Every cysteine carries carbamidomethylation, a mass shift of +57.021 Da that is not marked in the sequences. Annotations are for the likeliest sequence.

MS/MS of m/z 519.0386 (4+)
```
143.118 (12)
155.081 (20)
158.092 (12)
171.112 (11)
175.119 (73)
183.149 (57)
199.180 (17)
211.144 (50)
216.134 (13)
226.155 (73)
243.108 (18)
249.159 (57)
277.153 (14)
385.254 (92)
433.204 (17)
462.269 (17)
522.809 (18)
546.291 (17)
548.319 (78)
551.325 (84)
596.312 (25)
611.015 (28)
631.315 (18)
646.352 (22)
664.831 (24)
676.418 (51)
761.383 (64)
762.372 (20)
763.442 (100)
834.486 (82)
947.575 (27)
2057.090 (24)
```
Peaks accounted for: 175.119 y1 | 385.254 y3 | 548.319 y4 | 676.418 y5 | 763.442 y6 | 834.486 y7 | 947.575 y8 | 522.809 y9++ | 551.325 y10++ | 611.015 y16+++ | 243.108 b3 | 596.312 b6 | 158.092 y1-NH3 | 155.081 internal GP | 183.149 internal PL-CO | 211.144 internal PL | 216.134 internal SK | 226.155 internal PK
Putative peptide: GGQPKQYNVGPLASKYPLR [99%]
PTMs: none
Theoretical neutral mass: 2072.1167 Da
Mass error: +4.1 ppm
Share of listed intensity explained: 73%
Bond coverage: 11 of 18
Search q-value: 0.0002
From protein: Fibronectin (Fn1, P11276)
Organism: Mus musculus

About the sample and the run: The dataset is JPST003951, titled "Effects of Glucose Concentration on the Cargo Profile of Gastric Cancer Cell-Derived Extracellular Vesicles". The sample under study is from Mus musculus. Conditions of this sample: strain: GAN-KP gastric cancer cells; material: extracellular vesicles from conditioned medium. Proteins were digested with trypsin. Instrument for these spectra: Q Exactive.